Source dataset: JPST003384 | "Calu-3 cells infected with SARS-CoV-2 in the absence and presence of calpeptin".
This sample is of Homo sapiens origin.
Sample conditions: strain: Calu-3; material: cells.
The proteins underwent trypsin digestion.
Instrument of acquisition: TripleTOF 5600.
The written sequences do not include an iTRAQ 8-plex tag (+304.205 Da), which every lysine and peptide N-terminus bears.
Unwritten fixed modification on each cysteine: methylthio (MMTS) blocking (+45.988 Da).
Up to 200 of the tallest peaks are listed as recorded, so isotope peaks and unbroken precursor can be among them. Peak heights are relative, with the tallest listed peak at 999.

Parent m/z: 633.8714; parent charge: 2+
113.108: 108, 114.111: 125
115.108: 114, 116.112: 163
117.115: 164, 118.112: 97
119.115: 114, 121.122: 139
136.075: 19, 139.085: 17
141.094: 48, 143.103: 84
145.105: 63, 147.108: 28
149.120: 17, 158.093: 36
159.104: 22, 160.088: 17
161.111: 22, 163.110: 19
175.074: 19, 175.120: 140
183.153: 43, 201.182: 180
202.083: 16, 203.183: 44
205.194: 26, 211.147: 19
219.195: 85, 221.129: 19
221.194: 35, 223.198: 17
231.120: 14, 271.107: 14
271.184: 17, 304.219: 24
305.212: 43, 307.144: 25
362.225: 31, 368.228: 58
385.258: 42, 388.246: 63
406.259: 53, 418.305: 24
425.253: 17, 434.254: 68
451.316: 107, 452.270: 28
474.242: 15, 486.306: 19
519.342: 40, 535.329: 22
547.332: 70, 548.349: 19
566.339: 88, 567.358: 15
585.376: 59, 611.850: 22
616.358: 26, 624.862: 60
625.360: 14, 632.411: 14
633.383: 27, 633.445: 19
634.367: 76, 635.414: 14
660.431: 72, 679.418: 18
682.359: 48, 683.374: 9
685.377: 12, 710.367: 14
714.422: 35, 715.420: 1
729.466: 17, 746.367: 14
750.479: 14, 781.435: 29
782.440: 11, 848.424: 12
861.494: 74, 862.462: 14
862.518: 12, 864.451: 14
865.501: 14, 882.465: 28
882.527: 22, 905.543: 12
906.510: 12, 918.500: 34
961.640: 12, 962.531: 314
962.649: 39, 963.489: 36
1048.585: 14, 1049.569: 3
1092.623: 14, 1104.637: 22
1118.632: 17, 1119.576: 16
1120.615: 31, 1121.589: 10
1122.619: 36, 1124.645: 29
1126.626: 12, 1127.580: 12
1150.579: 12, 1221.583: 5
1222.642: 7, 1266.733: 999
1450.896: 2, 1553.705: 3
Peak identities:
| m/z | ion |
|---|---|
| 175.120 | y1 |
| 385.258 | y3 |
| 486.306 | y4 |
| 585.376 | y5 |
| 714.422 | y6 |
| 861.494 | y7 |
| 406.259 | b1 |
| 682.359 | b3 |
| 781.435 | b4 |
| 1092.623 | b7 |
| 158.093 | y1-NH3 |
| 368.228 | y3-NH3 |
| 567.358 | y5-H2O |
| 535.329 | b2-H2O |
| 624.862 | prec-H2O++ |
| 305.212 | whole tag |
| 113.108 | tag reporter |
| 114.111 | tag reporter |
| 115.108 | tag reporter |
| 116.112 | tag reporter |
| 117.115 | tag reporter |
| 118.112 | tag reporter |
| 119.115 | tag reporter |
| 121.122 | tag reporter |
| 625.360 | prec-H2O++ 13C |
| 715.420 | y6 13C |
| 782.440 | b4 13C |
Best hit: TFEVTPIR, firm
Modifications: only the fixed ones | Calculated monoisotopic mass: 1265.7286 Da | Explained intensity: 33% | Backbone bonds with an ion: 6 of 7 | Protein's organism: Homo sapiens | Neutral mass: 1265.728 Da | Order taken from the database: P6-I7